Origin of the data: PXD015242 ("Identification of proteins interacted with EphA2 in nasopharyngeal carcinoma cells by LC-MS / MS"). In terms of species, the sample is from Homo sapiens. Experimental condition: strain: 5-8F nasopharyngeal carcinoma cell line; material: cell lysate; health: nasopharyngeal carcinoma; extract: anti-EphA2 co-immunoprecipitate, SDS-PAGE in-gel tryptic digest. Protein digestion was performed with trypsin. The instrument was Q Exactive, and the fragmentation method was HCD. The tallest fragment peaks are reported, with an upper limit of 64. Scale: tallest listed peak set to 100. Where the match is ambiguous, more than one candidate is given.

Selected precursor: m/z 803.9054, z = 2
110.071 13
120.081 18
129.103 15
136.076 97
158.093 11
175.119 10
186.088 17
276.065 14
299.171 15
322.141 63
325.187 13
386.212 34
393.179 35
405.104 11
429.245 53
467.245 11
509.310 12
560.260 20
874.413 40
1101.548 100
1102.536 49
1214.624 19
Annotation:
| m/z | ion |
|---|---|
| 136.08 | imm Y |
| 158.09 | y1-NH3 |
| 175.12 | y1 |
| 299.17 | int. ALGG |
| 322.14 | b3 |
| 386.21 | y3 |
| 393.18 | b4 |
| 560.26 | y4 |
| 874.41 | y8 |
| 1101.55 | y11 |
| 1214.62 | y12 |
Candidates, best first: {"SAYALGGLGSGIC[+71.0371]PNR": 0.40}